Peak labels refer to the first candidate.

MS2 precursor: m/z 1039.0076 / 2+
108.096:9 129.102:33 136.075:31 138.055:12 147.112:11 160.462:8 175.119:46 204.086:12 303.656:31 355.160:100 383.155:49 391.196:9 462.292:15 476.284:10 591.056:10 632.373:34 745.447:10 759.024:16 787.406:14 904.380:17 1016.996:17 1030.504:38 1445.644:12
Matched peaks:
175.119 → y1 +R
476.284 → y4 +TLS
632.373 → y6 +GV
745.447 → y7 +L
787.406 → y13^2+
904.380 → b7
1445.644 → b11
1030.504 → p-NH3^2+
Sequences that fit:
- TC(+57.02)LEERDNQWLGVTLSR (confidence 90%)
Mods: carbamidomethylation on C2
Formula: C87H141N27O30S
Calculated mass: 2076.0058 Da
Precursor mass error: -2.5 ppm
Bond coverage: 6 of 16
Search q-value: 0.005
Protein: Integrin alpha-4 (ITGA4, P13612)
Residues: 117-133
Stretches of unproven order: T1-E4, E5-D7, N8-W10, G12-V13, T14-S16

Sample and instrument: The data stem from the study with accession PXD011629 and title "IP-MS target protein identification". Monoclonal antibodies were used to immunoprecipitate their target proteins from cell culture extracts, maize or zebrafish tissue lysates. The specific bands, identified by comparison with a negative antibody control on SDS-PAGE and Western blot, were excised and analysed by LC-MS/MS to identify the antigen. Experimental condition: material: SDS-PAGE gel band of immunoprecipitate; treatment: immunoprecipitation with monoclonal antibody; extract: antibody pull-down, in-gel digest. Enzyme: trypsin. Fragmentation method: HCD.